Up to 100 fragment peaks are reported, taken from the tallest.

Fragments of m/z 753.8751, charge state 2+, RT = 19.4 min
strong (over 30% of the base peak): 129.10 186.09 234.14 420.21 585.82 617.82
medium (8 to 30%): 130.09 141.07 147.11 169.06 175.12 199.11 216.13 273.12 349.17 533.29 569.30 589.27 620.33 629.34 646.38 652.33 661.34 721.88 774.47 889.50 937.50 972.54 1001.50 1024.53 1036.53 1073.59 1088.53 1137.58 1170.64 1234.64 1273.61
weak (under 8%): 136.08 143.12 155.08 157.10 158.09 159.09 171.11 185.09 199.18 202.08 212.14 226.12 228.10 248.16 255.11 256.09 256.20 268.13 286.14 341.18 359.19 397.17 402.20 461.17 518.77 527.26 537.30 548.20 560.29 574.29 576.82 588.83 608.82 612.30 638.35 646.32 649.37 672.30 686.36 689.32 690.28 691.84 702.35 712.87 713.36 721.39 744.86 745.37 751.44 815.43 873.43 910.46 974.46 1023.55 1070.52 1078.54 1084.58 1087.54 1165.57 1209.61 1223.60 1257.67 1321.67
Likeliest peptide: ANSPTM(+15.99)DKLLADSK - 0.99
Monoisotopic mass: 1505.7396 Da | Explained intensity: 75% | Neutral mass: 1505.736 Da | Order not fixed by the main ion series: A1-N2
Annotated peaks: 234.14 is y2, 129.10 is y1-H2O, 186.09 is b2, 617.82 is y11²⁺, 420.21 is y4, 585.82 is y11-CH4SO²⁺, 349.17 is y3, 1170.64 is y11-CH4SO, 533.29 is y5, 147.11 is y1, 629.34 is y12-CH4SO²⁺, 661.34 is y12²⁺, 774.47 is y7, 889.50 is y8, 216.13 is y2-H2O, 273.12 is b3, 646.38 is y6, 1234.64 is y11, 1073.59 is y10-CH4SO, 721.88 is prec-CH4SO²⁺, 972.54 is y9-CH4SO, 199.11 is internal PT, 1137.58 is y10, 169.06 is b2-NH3, 130.09 is y1-NH3, 1273.61 is b12, 1036.53 is y9, 589.27 is internal PTM(+15.99)DK, 652.33 is y12-H2O²⁺, 569.30 is y10²⁺, 1257.67 is y12-CH4SO, 560.29 is y10-H2O²⁺, 1209.61 is b12-CH4SO, 255.11 is b3-H2O, 157.10 is internal SP-CO, 974.46 is b9, 256.09 is b3-NH3, 461.17 is internal PTM(+15.99)D, 171.11 is internal PT-CO, 185.09 is internal SP, 1070.52 is b10-NH3, 202.08 is internal NS, 608.82 is y11-H2O²⁺, 1023.55 is b10-CH4SO, 1321.67 is y12, 745.37 is prec-NH3²⁺, 910.46 is b9-CH4SO, 1087.54 is b10, 702.35 is internal PTM(+15.99)DKL, 402.20 is y4-H2O, 518.77 is y9²⁺, 537.30 is y10-CH4SO²⁺, 286.14 is internal SPT, 268.13 is internal SPT-H2O, 158.09 is a2

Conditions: Species sampled: Homo sapiens. The sample: clinical group: histologically normal; time: adult; material: natural killer cells; extract: basic reversed-phase peptide fractionation; method: basic reversed-phase fractionation, LTQ Orbitrap Elite; fraction: 27. Digested with trypsin. The experiment used HCD for fragmentation.